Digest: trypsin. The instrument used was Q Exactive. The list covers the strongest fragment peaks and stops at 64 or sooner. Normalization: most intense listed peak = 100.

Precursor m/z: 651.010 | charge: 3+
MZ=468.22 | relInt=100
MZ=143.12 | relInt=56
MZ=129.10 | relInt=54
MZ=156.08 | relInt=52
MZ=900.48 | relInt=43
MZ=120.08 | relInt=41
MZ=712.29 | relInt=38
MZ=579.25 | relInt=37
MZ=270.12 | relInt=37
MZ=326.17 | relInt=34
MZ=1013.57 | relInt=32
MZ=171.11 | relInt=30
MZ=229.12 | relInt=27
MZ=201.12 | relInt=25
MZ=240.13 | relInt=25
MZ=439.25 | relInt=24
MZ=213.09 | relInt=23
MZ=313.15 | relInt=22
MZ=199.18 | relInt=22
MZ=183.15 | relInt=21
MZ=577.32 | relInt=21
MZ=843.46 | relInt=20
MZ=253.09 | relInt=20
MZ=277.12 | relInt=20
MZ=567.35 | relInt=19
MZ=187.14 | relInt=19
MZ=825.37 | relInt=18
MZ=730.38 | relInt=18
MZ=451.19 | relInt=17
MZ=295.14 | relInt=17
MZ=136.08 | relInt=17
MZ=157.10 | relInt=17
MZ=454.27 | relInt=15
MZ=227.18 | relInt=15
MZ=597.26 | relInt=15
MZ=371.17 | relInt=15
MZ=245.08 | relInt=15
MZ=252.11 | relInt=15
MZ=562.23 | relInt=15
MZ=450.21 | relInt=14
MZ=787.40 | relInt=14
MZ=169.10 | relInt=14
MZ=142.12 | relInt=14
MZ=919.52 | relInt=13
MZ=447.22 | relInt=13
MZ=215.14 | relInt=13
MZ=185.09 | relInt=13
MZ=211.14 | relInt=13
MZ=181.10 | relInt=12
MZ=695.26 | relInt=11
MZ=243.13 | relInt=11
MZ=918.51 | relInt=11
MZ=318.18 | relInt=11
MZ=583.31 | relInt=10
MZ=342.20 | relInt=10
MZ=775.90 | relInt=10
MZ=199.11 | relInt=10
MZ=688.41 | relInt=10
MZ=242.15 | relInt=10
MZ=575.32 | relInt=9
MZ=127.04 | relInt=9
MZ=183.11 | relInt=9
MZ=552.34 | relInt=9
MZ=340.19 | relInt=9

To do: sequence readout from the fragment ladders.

The precursor has m/z 651.010 and charge 3+, which gives a neutral mass of 1950.008 Da.

y ions read from the C-terminal end; the starting point is water plus a proton (19.018):
y1 156.08: +137.06 = H
y2 270.12: +114.04 = N
y3 371.17: +101.05 = T
y4 468.22: +97.05 = P
y5 597.26: +129.04 = E
y6 712.29: +115.03 = D
Subtracting the last y ion from MH+: 1238.73 = an unassigned stretch

b ladder from the N-terminus, baseline proton = 1.007:
b2 171.11: +170.10 = a mass that would fit A + V, or G + L/I
b3 318.18: +147.07 = F
b4 447.22: +129.04 = E
b5 575.32: +128.10 = K
b7 787.40: +212.08 = a mass that would fit D + P
b8 900.48: +113.08 = L/I
b9 1013.57: +113.09 = L/I

Joining the ladders at b 1013.57 and y 712.29: 226.16 = tentatively L/I + L/I

Sequence with mass gaps: {170.10}FEK{212.08}LL{226.16}DEPTNH. I and L are not distinguished.

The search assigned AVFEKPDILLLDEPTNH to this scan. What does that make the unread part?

- AV: calculated 170.106, observed 170.10
- PD: calculated 212.080, observed 212.08
- LL: calculated 226.168, observed 226.16
Calculated mass 1950.010 Da; observed 1950.008 Da.

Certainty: 99%
Matched peaks:
| m/z | ion |
|---|---|
| 468.22 | y4 |
| 143.12 | a2 |
| 156.08 | y1 |
| 900.48 | b8 |
| 120.08 | imm F |
| 712.29 | y6 |
| 579.25 | y5-H2O |
| 270.12 | y2 |
| 326.17 | int. PDI |
| 1013.57 | b9 |
| 171.11 | b2 |
| 229.12 | int. DI |
| 201.12 | int. DI-CO |
| 439.25 | int. PDIL |
| 213.09 | int. PD |
| 313.15 | int. PTN |
| 199.18 | int. IL-CO |
| 253.09 | y2-NH3 |
| 277.12 | int. FE |
| 451.19 | y4-NH3 |
| 295.14 | int. PTN-H2O |
| 454.27 | int. KPDI |
| 227.18 | int. IL |
| 597.26 | y5 |
| 371.17 | y3 |
| 245.08 | int. DE |
| 252.11 | y2-H2O |
| 450.21 | y4-H2O |
| 787.40 | b7 |
| 447.22 | b4 |
| 185.09 | int. PD-CO |
| 181.10 | int. PT-H2O |
| 695.26 | y6-NH3 |
| 318.18 | b3 |
| 342.20 | int. DIL |
| 199.11 | int. PT |
| 575.32 | b5 |
| 552.34 | int. PDILL |